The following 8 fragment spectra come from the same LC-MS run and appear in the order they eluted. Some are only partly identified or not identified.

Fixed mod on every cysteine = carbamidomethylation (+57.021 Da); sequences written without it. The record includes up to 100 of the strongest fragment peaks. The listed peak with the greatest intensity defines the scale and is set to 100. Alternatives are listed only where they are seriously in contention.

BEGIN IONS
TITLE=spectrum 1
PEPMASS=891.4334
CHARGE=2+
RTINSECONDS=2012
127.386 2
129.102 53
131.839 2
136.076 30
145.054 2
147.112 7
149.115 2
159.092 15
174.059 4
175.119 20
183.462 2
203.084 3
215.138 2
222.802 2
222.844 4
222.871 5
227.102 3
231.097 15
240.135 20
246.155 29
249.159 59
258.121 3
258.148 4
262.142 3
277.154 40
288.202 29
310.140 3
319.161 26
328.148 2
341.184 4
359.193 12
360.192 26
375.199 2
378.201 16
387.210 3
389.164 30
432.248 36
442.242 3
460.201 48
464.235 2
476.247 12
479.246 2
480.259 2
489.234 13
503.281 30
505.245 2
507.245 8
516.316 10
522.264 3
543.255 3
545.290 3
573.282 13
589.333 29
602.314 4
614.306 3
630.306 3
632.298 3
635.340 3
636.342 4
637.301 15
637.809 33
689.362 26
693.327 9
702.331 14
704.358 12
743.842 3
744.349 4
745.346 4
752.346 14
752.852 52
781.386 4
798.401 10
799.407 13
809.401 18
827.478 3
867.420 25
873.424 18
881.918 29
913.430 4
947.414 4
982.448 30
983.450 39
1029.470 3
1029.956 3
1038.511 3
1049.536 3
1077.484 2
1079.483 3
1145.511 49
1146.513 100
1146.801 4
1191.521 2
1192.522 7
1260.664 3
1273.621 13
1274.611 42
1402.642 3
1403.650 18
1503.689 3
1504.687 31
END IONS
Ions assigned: 136.076 Imm-Y, 175.119 y1, 246.155 y2, 249.159 a2, 277.154 b2, 341.184 int. TEK-H2O, 359.193 int. TEK, 360.192 b3-H2O, 375.199 y3, 378.201 b3, 476.247 y4, 479.246 a4, 489.234 b4-H2O, 507.245 b4, 589.333 y5, 635.340 b5, 636.342 b5 M+1, 637.301 y10^2, 637.809 y10^2 M+1, 704.358 y6, 743.842 y12-NH3^2, 744.349 y12-NH3^2 M+1, 752.346 y12^2, 752.852 y12^2 M+1, 798.401 b6, 799.407 b6 M+1, 867.420 y7, 881.918 precursor-NH3^2, 913.430 b7, 982.448 y8, 983.450 y8 M+1, 1145.511 y9, 1146.513 y9 M+1, 1191.521 b9, 1192.522 b9 M+1, 1402.642 y11, 1403.650 y11 M+1, 1503.689 y12, 1504.687 y12 M+1
Ranked matches:
- YLTEKYDYDITEAR with an M+2 precursor (99%)
Chemical formula: C80H118N18O28
Calculated mass: 1778.8363 Da
Bond coverage: 12 of 13

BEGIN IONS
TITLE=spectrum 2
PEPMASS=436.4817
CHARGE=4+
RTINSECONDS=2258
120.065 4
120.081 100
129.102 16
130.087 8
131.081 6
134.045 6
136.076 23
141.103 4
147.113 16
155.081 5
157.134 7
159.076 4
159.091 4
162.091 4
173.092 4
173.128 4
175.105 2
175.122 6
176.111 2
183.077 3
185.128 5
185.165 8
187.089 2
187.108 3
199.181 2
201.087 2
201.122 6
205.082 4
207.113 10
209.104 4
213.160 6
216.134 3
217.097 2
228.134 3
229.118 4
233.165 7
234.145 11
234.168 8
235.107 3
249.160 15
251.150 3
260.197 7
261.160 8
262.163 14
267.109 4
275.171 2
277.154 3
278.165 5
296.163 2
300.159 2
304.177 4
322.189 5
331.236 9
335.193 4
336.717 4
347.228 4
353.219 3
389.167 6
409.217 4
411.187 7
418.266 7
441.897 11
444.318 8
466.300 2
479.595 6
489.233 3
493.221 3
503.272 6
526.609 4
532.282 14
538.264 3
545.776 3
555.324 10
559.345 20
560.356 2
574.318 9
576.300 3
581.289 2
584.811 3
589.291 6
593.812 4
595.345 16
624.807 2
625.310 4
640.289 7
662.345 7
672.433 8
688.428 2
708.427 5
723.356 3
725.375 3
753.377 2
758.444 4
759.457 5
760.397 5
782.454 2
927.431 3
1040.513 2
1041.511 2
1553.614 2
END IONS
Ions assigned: 120.081 Imm-F, 129.102 y1-H2O, 130.087 y1-NH3, 147.113 y1, 201.122 y4-NH3^2, 207.113 a2, 216.134 y2-H2O, 217.097 b2-H2O, 234.145 y2, 235.107 b2, 278.165 y5^2, 304.177 y8^3, 322.189 int. ALH, 347.228 y3, 409.217 int. SALH, 418.266 y4, 441.897 y11^3, 479.595 y12^3, 503.272 y13^3, 532.282 y14^3, 555.324 y5, 584.811 y10-H2O^2, 593.812 y10^2, 662.345 y11^2, 782.454 y7
Ranked matches:
- FSALHEFQNLHALSK with an M+1 precursor (99%)
Chemical formula: C80H120N22O22
Calculated mass: 1740.8948 Da
Bond coverage: 12 of 14

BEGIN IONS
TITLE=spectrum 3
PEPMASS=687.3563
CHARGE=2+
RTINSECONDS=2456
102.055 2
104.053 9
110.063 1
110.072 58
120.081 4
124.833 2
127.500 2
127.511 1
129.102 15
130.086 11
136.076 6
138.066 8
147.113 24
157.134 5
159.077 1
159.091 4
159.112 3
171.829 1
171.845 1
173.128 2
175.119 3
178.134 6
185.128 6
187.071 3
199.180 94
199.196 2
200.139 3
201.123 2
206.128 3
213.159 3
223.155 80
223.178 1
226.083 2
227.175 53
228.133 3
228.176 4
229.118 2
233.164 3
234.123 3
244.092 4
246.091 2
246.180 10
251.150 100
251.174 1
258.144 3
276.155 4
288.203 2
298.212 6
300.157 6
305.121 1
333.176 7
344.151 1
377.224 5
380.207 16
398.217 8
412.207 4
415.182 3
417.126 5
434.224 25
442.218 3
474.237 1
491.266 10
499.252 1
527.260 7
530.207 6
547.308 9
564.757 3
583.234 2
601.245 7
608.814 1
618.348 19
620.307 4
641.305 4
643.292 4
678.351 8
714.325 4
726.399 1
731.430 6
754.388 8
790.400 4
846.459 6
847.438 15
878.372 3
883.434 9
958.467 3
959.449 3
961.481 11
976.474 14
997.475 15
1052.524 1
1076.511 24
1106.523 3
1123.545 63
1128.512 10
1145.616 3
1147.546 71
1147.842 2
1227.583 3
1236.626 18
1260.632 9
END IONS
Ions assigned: 102.055 Imm-E, 129.102 y1-H2O, 130.086 y1-NH3, 147.113 y1, 199.180 a2, 227.175 b2, 228.176 b2 M+1, 258.144 y2-H2O, 276.155 y2, 298.212 b3, 300.157 int. LAD, 333.176 y3, 415.182 int. LADD, 417.126 int. ADDD, 434.224 y4, 547.308 y5, 618.348 y6, 643.292 b6, 678.351 precursor-H2O^2, 731.430 y7, 846.459 y8, 961.481 y9, 1076.511 y10, 1147.546 y11, 1260.632 y12
Ranked matches:
- ILADDDIAITGEK (90%)
Chemical formula: C59H100N14O23
Calculated mass: 1372.7086 Da
Bond coverage: 12 of 12

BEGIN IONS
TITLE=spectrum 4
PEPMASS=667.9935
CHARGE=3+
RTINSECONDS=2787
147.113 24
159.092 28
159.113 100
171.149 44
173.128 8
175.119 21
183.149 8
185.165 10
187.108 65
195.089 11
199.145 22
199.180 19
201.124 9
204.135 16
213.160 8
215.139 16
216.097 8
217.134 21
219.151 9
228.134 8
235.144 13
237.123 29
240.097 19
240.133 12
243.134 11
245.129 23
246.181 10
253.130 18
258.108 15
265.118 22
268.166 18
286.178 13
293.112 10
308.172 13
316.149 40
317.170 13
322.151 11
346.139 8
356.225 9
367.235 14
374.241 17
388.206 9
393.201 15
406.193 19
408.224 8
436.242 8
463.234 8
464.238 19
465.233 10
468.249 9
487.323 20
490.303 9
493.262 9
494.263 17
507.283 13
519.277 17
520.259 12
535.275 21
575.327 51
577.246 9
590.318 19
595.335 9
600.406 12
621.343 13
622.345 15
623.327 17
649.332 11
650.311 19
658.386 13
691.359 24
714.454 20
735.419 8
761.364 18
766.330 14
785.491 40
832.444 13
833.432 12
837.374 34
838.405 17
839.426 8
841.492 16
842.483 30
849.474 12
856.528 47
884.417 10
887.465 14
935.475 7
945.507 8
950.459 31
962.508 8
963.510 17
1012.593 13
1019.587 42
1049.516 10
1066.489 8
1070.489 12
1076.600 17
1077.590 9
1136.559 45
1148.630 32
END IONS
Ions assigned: 147.113 y1, 187.108 y2-NH3, 195.089 y4-NH3^2, 204.135 y2, 406.193 y4, 468.249 y9^2, 519.277 y5, 590.318 y6, 623.327 b5, 691.359 y7, 935.475 y9, 1066.489 b10
Ranked matches:
- KVTMYVDGDGPFTAISDGK with an M+1 precursor (90%)
Chemical formula: C88H137N21O30S
Calculated mass: 1999.9561 Da
Bond coverage: 8 of 18

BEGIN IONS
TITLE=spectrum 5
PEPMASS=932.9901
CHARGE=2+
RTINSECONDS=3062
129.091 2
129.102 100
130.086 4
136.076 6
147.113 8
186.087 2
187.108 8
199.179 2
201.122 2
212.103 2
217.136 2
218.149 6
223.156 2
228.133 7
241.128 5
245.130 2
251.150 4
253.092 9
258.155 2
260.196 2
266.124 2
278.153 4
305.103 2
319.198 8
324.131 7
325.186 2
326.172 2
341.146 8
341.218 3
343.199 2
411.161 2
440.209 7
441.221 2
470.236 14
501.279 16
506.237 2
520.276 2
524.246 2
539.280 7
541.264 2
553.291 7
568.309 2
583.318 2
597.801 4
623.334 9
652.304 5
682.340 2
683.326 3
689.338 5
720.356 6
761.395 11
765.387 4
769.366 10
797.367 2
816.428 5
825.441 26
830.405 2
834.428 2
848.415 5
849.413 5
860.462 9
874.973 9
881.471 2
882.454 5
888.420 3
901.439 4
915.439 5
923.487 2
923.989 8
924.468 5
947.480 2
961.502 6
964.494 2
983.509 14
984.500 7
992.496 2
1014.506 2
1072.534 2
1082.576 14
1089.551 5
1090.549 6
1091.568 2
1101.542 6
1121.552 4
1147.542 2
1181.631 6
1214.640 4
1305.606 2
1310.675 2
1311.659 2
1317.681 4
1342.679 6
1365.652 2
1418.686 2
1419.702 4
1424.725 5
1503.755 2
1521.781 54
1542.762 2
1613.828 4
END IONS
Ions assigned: 129.102 y1-H2O, 130.086 y1-NH3, 147.113 y1, 187.108 a2, 201.122 y2-NH3, 218.149 y2, 319.198 y3, 325.186 b3-H2O, 326.172 b3-NH3, 341.146 int. PNE, 343.199 b3, 539.280 int. PNEVV, 553.291 y5, 583.318 b11-NH3^2, 682.340 y6, 683.326 b6, 761.395 y14^2, 765.387 b7-NH3, 769.366 y7, 816.428 y15-H2O^2, 825.441 y15^2, 874.973 y16^2, 881.471 b8, 882.454 y8, 923.487 precursor-H2O^2, 923.989 precursor-NH3^2, 964.494 b9-H2O, 983.509 y9, 1082.576 y10, 1181.631 y11, 1310.675 y12, 1311.659 b12, 1424.725 y13, 1503.755 y14-H2O, 1521.781 y14
Ranked matches:
- DVKPNEVVTLSESFTAK with an M+1 precursor (99%)
Chemical formula: C82H134N20O29
Calculated mass: 1862.9626 Da
Bond coverage: 15 of 16

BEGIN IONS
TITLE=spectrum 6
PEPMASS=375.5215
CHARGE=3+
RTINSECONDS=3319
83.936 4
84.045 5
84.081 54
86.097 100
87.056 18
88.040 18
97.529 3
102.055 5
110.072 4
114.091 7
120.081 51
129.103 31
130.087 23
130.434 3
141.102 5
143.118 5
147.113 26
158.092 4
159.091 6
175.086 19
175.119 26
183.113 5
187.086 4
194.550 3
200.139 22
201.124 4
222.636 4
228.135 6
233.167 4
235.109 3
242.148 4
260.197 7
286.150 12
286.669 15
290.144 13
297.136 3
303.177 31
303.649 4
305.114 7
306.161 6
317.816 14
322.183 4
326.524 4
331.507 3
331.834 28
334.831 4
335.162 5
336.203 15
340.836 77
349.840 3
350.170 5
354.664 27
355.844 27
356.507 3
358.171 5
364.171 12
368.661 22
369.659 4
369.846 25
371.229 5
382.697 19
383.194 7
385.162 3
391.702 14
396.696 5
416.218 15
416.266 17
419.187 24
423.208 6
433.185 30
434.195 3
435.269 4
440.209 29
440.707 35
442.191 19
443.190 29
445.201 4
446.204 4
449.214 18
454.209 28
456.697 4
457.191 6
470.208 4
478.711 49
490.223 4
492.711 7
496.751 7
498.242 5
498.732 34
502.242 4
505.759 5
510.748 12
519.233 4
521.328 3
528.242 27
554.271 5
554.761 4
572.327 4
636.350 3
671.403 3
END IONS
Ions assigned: 84.045 Imm-E-H2O, 84.081 Imm-K-NH3, 86.097 Imm-L/I, 87.056 a1, 88.040 Imm-D, 102.055 Imm-E, 129.103 y1-H2O, 130.087 y1-NH3, 147.113 y1, 200.139 a2, 228.135 b2, 260.197 y2, 335.162 y5^2, 369.846 precursor-NH3^3, 371.229 y3-H2O, 382.697 y6-H2O^2, 383.194 y6-NH3^2, 391.702 y6^2, 440.209 y7-H2O^2, 440.707 y7-NH3^2, 449.214 y7^2, 496.751 y8-H2O^2, 505.759 y8^2
Ranked matches:
- NLDLIEELK and a calcium ion in place of two protons (+37.947 Da), position not fixed by the fragments (90%)

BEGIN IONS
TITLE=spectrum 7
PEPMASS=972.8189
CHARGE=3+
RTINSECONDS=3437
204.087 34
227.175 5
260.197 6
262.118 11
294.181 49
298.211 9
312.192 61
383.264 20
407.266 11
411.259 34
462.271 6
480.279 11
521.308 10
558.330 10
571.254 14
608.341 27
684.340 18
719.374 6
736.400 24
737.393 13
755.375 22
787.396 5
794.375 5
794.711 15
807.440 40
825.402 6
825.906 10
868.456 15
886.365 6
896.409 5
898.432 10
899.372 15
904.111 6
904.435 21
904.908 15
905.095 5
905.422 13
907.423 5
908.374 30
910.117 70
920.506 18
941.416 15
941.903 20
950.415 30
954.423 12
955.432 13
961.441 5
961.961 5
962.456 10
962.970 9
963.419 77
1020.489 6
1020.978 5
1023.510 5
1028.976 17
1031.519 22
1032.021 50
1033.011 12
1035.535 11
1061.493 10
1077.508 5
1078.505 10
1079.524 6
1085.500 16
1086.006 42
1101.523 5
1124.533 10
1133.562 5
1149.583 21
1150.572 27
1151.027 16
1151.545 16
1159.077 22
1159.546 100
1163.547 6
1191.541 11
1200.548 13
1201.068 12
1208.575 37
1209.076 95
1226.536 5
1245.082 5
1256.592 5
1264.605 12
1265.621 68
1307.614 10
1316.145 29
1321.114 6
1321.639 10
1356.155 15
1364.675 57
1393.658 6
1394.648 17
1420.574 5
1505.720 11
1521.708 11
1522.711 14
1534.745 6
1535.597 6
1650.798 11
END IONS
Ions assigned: 260.197 y2, 262.118 int. FN, 294.181 int. PTI-H2O, 312.192 int. PTI, 407.266 y3, 411.259 int. VPTI, 480.279 b5-H2O, 521.308 y4, 558.330 int. PTIVF, 608.341 y5, 719.374 y6-NH3, 736.400 y6, 807.440 y7, 825.402 b14^2, 825.906 y14^2, 898.432 y15-H2O^2, 907.423 y15^2, 920.506 y8, 962.456 y16-H2O^2, 1028.976 y17^2, 1035.535 y9, 1086.006 y18^2, 1133.562 y10-NH3, 1150.572 y10, 1151.027 y19-NH3^2, 1159.546 y19^2, 1200.548 y20-NH3^2, 1209.076 y20^2, 1256.592 y21-H2O^2, 1264.605 b11, 1265.621 y11, 1307.614 y22-NH3^2, 1316.145 y22^2, 1356.155 y23-NH3^2, 1364.675 y23^2, 1394.648 y12, 1522.711 y13, 1650.798 y14
Ranked matches:
- SVPTIVFNDQYKQEDN(+0.98)DLAQSNFIK with an M+2 precursor (80%)
- SVPTIVFNDQYKQ(+0.98)EDNDLAQSNFIK with an M+2 precursor (5%)

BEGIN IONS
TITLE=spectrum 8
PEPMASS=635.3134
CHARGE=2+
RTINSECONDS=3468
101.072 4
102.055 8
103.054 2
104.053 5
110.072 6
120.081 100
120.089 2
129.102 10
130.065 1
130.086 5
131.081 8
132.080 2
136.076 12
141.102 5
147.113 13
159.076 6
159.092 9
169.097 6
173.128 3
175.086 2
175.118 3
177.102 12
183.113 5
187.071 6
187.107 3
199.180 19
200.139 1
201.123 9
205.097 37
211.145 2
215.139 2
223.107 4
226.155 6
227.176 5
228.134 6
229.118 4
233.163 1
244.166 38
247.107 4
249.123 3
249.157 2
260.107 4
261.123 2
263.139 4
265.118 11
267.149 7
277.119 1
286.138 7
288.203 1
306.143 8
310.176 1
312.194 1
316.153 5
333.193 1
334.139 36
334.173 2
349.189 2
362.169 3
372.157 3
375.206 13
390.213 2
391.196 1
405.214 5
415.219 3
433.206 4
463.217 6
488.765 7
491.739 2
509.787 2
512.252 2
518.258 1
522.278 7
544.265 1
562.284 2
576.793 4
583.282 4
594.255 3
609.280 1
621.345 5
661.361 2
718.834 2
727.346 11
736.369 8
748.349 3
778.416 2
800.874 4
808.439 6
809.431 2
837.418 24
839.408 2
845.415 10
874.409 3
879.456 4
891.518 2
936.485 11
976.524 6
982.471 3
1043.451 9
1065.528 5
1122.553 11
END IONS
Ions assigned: 102.055 Imm-E, 104.053 Imm-M, 120.081 Imm-F, 129.102 y1-H2O, 130.086 y1-NH3, 147.113 y1, 159.076 int. GE-CO, 173.128 int. VT-CO, 177.102 a2, 183.113 int. VT-H2O, 187.071 int. GE, 201.123 int. VT, 205.097 b2, 226.155 y2-H2O, 229.118 int. EV, 244.166 y2, 286.138 int. GEV, 306.143 a3, 316.153 int. VTD, 334.139 b3, 362.169 int. DVF, 375.206 y3, 405.214 a4, 415.219 int. VTDV, 433.206 b4, 463.217 int. TDVF, 522.278 y4, 621.345 y5, 736.369 y6, 748.349 b7, 837.418 y7, 936.485 y8, 1065.528 y9, 1122.553 y10
Ranked matches:
- FGEVTDVFMPK (99%)
Chemical formula: C59H88N12O17S
Calculated mass: 1268.6111 Da
Bond coverage: 10 of 10

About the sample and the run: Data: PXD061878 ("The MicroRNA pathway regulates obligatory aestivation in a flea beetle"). Sample species: Psylliodes chrysocephalus. Sample conditions: material: whole body, adult females (pool of 4). Digested with trypsin. Measured on Q Exactive (HCD).